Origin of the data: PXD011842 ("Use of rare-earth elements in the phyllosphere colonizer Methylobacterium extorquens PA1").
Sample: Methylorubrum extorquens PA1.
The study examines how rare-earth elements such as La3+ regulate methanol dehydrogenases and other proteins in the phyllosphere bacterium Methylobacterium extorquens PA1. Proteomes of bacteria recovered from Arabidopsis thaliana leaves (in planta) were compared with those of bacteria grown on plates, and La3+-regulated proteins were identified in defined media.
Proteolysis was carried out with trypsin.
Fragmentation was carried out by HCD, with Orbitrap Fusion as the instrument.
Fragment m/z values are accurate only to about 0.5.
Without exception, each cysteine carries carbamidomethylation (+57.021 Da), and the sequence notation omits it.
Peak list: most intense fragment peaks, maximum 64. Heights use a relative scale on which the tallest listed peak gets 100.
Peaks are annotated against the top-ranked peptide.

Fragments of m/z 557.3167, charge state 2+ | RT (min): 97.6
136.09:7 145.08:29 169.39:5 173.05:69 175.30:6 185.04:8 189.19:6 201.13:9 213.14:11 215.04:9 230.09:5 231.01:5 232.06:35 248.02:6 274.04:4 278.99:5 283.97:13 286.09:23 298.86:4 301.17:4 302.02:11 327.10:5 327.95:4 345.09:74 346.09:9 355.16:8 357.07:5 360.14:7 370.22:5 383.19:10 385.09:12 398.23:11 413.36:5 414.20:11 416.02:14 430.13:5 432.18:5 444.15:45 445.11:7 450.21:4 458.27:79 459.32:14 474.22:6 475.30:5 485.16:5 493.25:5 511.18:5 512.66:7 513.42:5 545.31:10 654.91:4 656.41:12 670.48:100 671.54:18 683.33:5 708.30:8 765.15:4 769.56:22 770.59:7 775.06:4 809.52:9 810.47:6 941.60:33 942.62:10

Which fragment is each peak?
y2 (232.06) | y4 (458.27) | y6 (670.48) | y7 (769.56) | y9 (941.60) | b1 (173.05) | b2 (230.09) | b3 (345.09) | b4 (444.15) | b6 (656.41) | y2-NH3 (215.04) | b3-H2O (327.10) | a1 (145.08) | b4 isotope (445.11) | y4 isotope (459.32) | y6 isotope (671.54) | y7 isotope (770.59) | y9 isotope (942.62)

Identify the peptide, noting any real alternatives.
[Carbamyl]-EGDVLVLIGR
Match confidence: high, 90%

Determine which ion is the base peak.
The ion observed at m/z 670.48 is y6. It represents the last 6 residues (LVLIGR), charge 1+.

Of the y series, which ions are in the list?
y2, y4, y6, y7 and y9.